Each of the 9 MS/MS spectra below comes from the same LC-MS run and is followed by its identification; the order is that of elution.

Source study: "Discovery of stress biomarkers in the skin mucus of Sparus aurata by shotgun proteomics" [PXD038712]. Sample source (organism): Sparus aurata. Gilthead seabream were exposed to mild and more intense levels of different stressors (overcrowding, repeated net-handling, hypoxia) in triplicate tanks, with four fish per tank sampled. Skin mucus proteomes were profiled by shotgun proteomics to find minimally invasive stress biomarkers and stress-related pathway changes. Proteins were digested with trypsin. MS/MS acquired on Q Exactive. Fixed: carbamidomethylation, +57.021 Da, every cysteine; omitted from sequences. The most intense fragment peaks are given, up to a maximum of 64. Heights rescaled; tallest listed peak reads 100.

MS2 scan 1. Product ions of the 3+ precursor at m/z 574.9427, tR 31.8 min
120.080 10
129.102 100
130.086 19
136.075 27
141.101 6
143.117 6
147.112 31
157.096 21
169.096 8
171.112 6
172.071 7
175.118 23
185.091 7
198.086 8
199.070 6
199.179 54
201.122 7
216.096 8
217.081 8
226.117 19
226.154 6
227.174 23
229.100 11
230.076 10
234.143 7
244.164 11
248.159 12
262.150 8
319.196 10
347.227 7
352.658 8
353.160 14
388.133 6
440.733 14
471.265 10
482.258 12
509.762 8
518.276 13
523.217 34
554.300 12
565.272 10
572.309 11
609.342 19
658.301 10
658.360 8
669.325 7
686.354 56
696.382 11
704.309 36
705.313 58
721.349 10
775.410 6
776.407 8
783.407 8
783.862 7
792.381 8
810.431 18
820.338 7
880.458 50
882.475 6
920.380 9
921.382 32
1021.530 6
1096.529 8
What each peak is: 175.118 [y1 +R] | 262.150 [y2 +S] | 609.342 [y5 +PLH] | 696.382 [y6 +S] | 783.407 [y7 +S] | 880.458 [y8 +P] | 440.733 [y8²⁺] | 1096.529 [y10 +SE] | 783.862 [y18²⁺] | 157.096 [b2 +GV] | 129.102 [a2] | 172.071 [int(GGG)] | 198.086 [int(GAS-H2O)] | 216.096 [int(GAS)] | 482.258 [int(PSSPL)]
Potential peptides: {"GVGGGGGGGASEPSSPLHSR": "90%"}
Mods: none; Explained intensity: 30%; Source protein: SLIT-ROBO Rho GTPase-activating protein 2 (SRGAP2C, A0A671UXZ9); Neutral mass: 1721.806 Da

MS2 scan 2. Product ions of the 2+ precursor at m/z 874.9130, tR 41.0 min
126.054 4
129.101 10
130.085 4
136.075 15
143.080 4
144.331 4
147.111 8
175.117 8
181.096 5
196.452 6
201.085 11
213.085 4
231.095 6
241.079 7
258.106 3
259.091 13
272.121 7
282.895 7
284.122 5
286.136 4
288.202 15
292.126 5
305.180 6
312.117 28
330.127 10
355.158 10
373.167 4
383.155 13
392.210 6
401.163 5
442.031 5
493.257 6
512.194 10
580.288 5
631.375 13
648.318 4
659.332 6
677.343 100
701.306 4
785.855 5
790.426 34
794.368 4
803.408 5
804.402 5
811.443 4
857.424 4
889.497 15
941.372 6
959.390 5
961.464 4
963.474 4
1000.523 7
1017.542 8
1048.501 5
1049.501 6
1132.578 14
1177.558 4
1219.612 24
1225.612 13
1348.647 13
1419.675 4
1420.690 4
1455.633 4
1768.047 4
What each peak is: 147.111 [y1 +K] | 305.180 [y3 +GT] | 392.210 [y4 +S] | 493.257 [y5 +T] | 580.288 [y6 +S] | 677.343 [y7 +P] | 790.426 [y8 +L] | 889.497 [y9 +V] | 1017.542 [y10 +Q] | 1132.578 [y11 +D] | 1219.612 [y12 +S] | 1348.647 [y13 +E] | 1419.675 [y14 +A] | 259.091 [b2 +EE] | 330.127 [b3 +A] | 401.163 [b4 +A] | 959.390 [b9] | 129.101 [y1-H2O] | 130.085 [y1-NH3] | 659.332 [y7-H2O] | 1000.523 [y10-NH3] | 241.079 [b2-H2O] | 312.117 [b3-H2O] | 383.155 [b4-H2O] | 512.194 [b5-H2O] | 941.372 [b9-H2O] | 231.095 [a2] | 373.167 [a4] | 143.080 [int(AA)] | 201.085 [int(EA)] | 272.121 [int(EAA)] | 286.136 [int(PST)] | 1420.690 [y14 13C]
Potential peptides: {"EEAAESDQVLPSTSGTK": "99%"}
Mods: none; Explained intensity: 69%; Source protein: Nuclear GTPase SLIP-GC-like (LOC115575308, A0A671Y207); Neutral mass: 1747.811 Da

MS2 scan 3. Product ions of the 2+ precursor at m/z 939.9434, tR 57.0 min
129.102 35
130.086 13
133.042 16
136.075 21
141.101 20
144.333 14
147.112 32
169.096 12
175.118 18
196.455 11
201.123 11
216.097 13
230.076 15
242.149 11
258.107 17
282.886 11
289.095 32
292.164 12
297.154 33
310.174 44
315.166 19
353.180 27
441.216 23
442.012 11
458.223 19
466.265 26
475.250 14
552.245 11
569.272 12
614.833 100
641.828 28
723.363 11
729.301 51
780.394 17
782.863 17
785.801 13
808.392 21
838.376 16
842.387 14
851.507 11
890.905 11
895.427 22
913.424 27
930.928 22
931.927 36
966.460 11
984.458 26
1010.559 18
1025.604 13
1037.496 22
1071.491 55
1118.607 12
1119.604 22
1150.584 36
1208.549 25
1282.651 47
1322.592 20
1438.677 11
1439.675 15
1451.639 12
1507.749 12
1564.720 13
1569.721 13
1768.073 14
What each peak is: 147.112 [y1 +K] | 310.174 [y2 +Y] | 441.216 [y3 +M] | 569.272 [y4 +Q] | 729.301 [y5 +C] | 842.387 [y6 +I] | 913.424 [y7 +A] | 984.458 [y8 +A] | 1071.491 [y9 +S] | 1208.549 [y10 +H] | 1322.592 [y11 +N] | 1451.639 [y12 +E] | 1564.720 [y13 +L] | 782.863 [y13²⁺] | 315.166 [b3 +VSQ] | 808.392 [b7] | 895.427 [b8 +S] | 966.460 [b9 +A] | 1037.496 [b10 +A] | 1150.584 [b11 +I] | 1438.677 [b13 +CQ] | 1569.721 [b14 +M] | 129.102 [y1-H2O] | 130.086 [y1-NH3] | 292.164 [y2-H2O] | 552.245 [y4-NH3] | 838.376 [y14-NH3²⁺] | 169.096 [b2-H2O] | 297.154 [b3-H2O] | 780.394 [a7] | 930.928 [parent-H2O²⁺] | 216.097 [int(SQ)] | 242.149 [int(QL)] | 289.095 [int(CQ)] | 458.223 [int(SQLE)] | 133.042 [Imm-C(cam)] | 136.075 [Imm-Y] | 1439.675 [b13 13C]
Potential peptides: {"VSQLENHSAAICQMYK": "99%"}
Mods: only the fixed ones; Explained intensity: 60%; Source protein: A kinase (PRKA) anchor protein 8-like (akap8l, A0A671TD72); Neutral mass: 1877.872 Da

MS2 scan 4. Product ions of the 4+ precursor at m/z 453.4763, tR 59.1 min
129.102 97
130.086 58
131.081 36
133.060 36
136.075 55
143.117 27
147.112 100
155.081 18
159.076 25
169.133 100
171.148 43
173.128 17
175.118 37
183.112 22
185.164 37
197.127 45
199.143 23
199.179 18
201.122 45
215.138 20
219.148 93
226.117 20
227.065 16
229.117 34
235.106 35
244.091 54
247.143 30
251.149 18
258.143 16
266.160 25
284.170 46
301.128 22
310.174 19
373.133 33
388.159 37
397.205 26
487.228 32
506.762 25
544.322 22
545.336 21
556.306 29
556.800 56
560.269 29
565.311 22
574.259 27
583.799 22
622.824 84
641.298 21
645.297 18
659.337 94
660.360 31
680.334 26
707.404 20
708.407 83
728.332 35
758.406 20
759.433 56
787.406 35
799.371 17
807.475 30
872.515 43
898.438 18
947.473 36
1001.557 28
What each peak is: 147.112 [y1 +K] | 284.170 [y2 +H] | 544.322 [y4 +FL] | 787.406 [y6 +NE] | 506.762 [y8²⁺ +PQ] | 583.799 [y10²⁺ +PG] | 159.076 [b2 +AS] | 645.297 [b6] | 799.371 [b8 +PG] | 129.102 [y1-H2O] | 130.086 [y1-NH3] | 266.160 [y2-H2O] | 898.438 [y7-NH3] | 131.081 [a2] | 388.159 [int(SYH)] | 487.228 [int(SYHV)] | 136.075 [Imm-Y]
Potential peptides: {"ASYHVSPGPQNEFLHK": "90%"}
Mods: none; Explained intensity: 28%; Neutral mass: 1809.876 Da

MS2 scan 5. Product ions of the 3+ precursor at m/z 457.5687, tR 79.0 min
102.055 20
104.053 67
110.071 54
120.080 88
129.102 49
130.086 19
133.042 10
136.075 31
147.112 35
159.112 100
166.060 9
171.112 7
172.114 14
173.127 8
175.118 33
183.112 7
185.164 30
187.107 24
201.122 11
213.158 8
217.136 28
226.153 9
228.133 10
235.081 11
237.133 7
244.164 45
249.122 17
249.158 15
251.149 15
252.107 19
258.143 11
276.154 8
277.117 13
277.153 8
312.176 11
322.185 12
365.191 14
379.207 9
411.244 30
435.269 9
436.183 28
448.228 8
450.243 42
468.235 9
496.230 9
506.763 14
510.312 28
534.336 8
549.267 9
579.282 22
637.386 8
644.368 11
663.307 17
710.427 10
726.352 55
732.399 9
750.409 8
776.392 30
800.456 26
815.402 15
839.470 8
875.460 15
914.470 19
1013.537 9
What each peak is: 147.112 [y1 +K] | 276.154 [y2 +E] | 436.183 [y3 +C] | 549.267 [y4 +I] | 663.307 [y5 +N] | 776.392 [y6 +L] | 875.460 [y7 +V] | 506.763 [y8²⁺ +H] | 496.230 [b4] | 129.102 [y1-H2O] | 130.086 [y1-NH3] | 258.143 [y2-H2O] | 217.136 [a2] | 468.235 [a4] | 365.191 [int(LNH)] | 102.055 [Imm-E] | 104.053 [Imm-M] | 110.071 [Imm-H] | 133.042 [Imm-C(cam)]
Potential peptides: {"MLNHVLNICEK": "99%"}
Mods: only the fixed ones; Explained intensity: 33%; Source protein: N-alpha-acetyltransferase 50 (NAA50, A0A671W5F2); Neutral mass: 1369.684 Da
Probably mixed in: LHALVESLVVHR, charge 3, m/z 458.27; its peaks: 175.118 [y1] | 251.149 [b2] | 312.176 [y2] | 322.185 [b3] | 411.244 [y3] | 435.269 [b4] | 510.312 [y4] | 534.336 [b5] | 710.427 [y6] | 750.409 [b7] | 839.470 [y7]

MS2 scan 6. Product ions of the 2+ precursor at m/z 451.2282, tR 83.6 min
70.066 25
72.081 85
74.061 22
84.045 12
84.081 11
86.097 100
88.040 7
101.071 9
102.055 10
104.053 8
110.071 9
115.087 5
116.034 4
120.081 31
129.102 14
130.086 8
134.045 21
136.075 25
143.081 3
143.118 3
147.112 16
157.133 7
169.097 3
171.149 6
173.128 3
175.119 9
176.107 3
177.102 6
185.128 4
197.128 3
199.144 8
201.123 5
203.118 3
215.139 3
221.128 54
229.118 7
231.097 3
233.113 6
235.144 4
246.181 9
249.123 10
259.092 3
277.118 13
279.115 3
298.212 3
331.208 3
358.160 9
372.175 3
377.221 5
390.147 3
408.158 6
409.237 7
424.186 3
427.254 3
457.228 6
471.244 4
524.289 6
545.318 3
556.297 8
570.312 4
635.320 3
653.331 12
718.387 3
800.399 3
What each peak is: 147.112 [y1 +K] | 246.181 [y2 +V] | 377.221 [y3 +M] | 524.289 [y4 +F] | 653.331 [y5 +E] | 800.399 [y6 +F] | 249.123 [b2 +TF] | 129.102 [y1-H2O] | 130.086 [y1-NH3] | 635.320 [y5-H2O] | 74.061 [a1] | 221.128 [a2] | 390.147 [int(EFM-H2O)] | 408.158 [int(EFM)] | 424.186 [int(FEF)] | 72.081 [Imm-V] | 84.045 [Imm-E-H2O] | 84.081 [Imm-K-NH3] | 102.055 [Imm-E] | 104.053 [Imm-M] | 120.081 [Imm-F]
Potential peptides: {"TFEFMVK": "99%"}
Mods: none; Explained intensity: 47%; Neutral mass: 900.442 Da

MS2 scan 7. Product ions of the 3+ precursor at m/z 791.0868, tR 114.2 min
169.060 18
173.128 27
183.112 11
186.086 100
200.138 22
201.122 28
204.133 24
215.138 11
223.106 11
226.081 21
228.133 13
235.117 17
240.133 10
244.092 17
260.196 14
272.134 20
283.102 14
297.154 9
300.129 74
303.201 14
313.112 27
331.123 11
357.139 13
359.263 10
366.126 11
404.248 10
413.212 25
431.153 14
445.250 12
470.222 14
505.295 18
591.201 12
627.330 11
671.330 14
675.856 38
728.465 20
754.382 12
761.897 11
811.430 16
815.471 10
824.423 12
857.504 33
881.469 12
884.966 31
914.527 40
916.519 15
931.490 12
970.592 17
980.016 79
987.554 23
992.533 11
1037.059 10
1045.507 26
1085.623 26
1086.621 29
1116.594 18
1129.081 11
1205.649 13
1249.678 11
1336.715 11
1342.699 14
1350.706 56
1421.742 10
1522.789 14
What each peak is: 204.133 [y2 +GK] | 303.201 [y3 +V] | 404.248 [y4 +T] | 505.295 [y5 +T] | 914.527 [y9] | 1205.649 [y11 +YQ] | 1342.699 [y12 +H] | 824.423 [y15²⁺ +GFT] | 931.490 [y17²⁺ +TL] | 980.016 [y18²⁺ +P] | 186.086 [b2 +NA] | 300.129 [b3 +N] | 413.212 [b4 +L] | 169.060 [b2-NH3] | 283.102 [b3-NH3] | 272.134 [a3] | 297.154 [int(QPA)]
Potential peptides: {"NANLPTLGFTHYQPAQLTTVGK": "99%"}
Mods: none; Explained intensity: 38%; Source protein: Adenylosuccinate lyase (ADSL, A0A671WJR6); Neutral mass: 2370.239 Da

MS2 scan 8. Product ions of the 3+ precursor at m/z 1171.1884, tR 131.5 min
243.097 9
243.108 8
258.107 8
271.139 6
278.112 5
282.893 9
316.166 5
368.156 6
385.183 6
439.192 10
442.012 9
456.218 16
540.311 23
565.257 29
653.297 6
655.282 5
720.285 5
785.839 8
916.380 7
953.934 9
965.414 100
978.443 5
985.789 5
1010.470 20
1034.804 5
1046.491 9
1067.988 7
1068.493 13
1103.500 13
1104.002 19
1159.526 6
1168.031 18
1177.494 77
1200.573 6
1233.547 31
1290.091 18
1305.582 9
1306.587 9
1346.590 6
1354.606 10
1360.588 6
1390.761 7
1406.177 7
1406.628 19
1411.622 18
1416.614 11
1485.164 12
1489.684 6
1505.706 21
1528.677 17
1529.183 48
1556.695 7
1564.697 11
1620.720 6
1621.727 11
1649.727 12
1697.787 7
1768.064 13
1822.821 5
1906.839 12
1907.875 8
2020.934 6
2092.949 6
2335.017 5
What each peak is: 565.257 [y4] | 965.414 [y8] | 1177.494 [y10 +PD] | 1305.582 [y11 +K] | 653.297 [y11²⁺] | 1406.628 [y12 +T] | 1505.706 [y13 +V] | 1620.720 [y14 +D] | 1906.839 [y17 +SAQ] | 953.934 [y17²⁺] | 1010.470 [y18²⁺ +L] | 1067.988 [y19²⁺ +D] | 1103.500 [y20²⁺ +A] | 2335.017 [y21 +E] | 1233.547 [y22²⁺ +M] | 1290.091 [y23²⁺ +I] | 1354.606 [y24²⁺ +E] | 1411.622 [y25²⁺ +N] | 1485.164 [y26²⁺ +F] | 1528.677 [y27²⁺ +S] | 1649.727 [y30²⁺ +GNA] | 271.139 [b3 +NVG] | 385.183 [b4 +N] | 456.218 [b5 +A] | 1046.491 [b10] | 1306.587 [b12 +ME] | 1168.031 [b22²⁺] | 368.156 [b4-NH3] | 439.192 [b5-NH3] | 916.380 [b9-NH3] | 1159.526 [b11-H2O] | 1360.588 [b13-NH3] | 243.108 [int(GNA)] | 1068.493 [y19²⁺ 13C] | 1104.002 [y20²⁺ 13C] | 1529.183 [y27²⁺ 13C] | 1621.727 [y14 13C]
Potential peptides: {"NVGNASFNEIMEADLSAQDVTKPDPTSDMQMR": "90%"}
Mods: none; Explained intensity: 76%; Source protein: ArfGAP with SH3 domain, ankyrin repeat and PH domain 2b (asap2b, A0A671VZ50); Neutral mass: 3510.543 Da

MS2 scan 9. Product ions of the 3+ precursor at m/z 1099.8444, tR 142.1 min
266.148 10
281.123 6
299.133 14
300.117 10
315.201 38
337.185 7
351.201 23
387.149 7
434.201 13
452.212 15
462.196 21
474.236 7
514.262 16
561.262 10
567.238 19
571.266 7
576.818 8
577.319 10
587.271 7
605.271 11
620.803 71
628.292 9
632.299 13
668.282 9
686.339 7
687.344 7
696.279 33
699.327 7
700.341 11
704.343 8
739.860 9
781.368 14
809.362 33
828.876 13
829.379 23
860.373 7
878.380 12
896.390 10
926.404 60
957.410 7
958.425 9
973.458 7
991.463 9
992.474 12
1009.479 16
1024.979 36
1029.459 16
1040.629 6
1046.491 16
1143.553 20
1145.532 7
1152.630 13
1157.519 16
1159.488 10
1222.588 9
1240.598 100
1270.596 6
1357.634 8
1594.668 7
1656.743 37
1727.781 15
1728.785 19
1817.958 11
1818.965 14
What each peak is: 315.201 [y3 +PAK] | 1046.491 [y10] | 1143.553 [y11 +P] | 1240.598 [y12 +P] | 620.803 [y12²⁺] | 1024.979 [y20²⁺] | 474.236 [b5] | 605.271 [b6 +M] | 704.343 [b7 +V] | 1029.459 [y10-NH3] | 1222.588 [y12-H2O] | 587.271 [b6-H2O] | 686.339 [b7-H2O] | 266.148 [int(PPA)] | 300.117 [int(SDP)] | 337.185 [int(PPAA)] | 452.212 [int(PPAAD)] | 567.238 [int(PPAADD)]
Potential peptides: {"ASLMAMVTEDAEPPAADDELPPGTEELSDPAK": "90%"}
Mods: none; Explained intensity: 39%; Source protein: Pre-mRNA-processing factor 39 (PRPF39, A0A671YNW2); Neutral mass: 3296.511 Da
Probably mixed in: SLTTGESGYIPSNYVAPSDSIQAEEWYFGK, charge 3, m/z 1099.51; its peaks: 351.201 [y3] | 514.262 [y4] | 700.341 [y5] | 829.379 [y6] | 896.390 [b9] | 958.425 [y7] | 1009.479 [b10] | 1157.519 [y9] | 1270.596 [y10] | 1357.634 [y11] | 1656.743 [y14] | 1727.781 [y15]